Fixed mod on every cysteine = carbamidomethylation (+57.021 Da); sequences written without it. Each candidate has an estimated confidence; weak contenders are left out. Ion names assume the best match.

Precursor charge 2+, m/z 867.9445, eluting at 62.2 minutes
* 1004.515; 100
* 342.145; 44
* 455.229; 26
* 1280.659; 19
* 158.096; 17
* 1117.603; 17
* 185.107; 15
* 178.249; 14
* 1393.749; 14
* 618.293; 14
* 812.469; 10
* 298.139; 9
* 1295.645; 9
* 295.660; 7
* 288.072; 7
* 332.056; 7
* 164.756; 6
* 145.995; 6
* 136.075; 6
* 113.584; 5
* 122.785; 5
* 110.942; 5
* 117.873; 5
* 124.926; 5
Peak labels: {"y9": 1004.515, "y10 +I": 1117.603, "y11 +Y": 1280.659, "y12 +I": 1393.749, "b2 +[Delta:H(2)C(2)]-WE": 342.145, "b3 +I": 455.229, "b4 +Y": 618.293, "a1": 185.107, "Imm-Y": 136.075}
ID: [Delta:H(2)C(2)]-WEIYIPQELAYGAR
Reliability: 40%
Observed mass: 1733.874 Da

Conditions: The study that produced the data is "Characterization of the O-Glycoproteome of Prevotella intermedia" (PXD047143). Species of origin: Prevotella intermedia ATCC 25611 = DSM 20706. Sample details: strain: ATCC 25611. Proteins were proteolysed with trypsin. MS instrument: Orbitrap Fusion Lumos.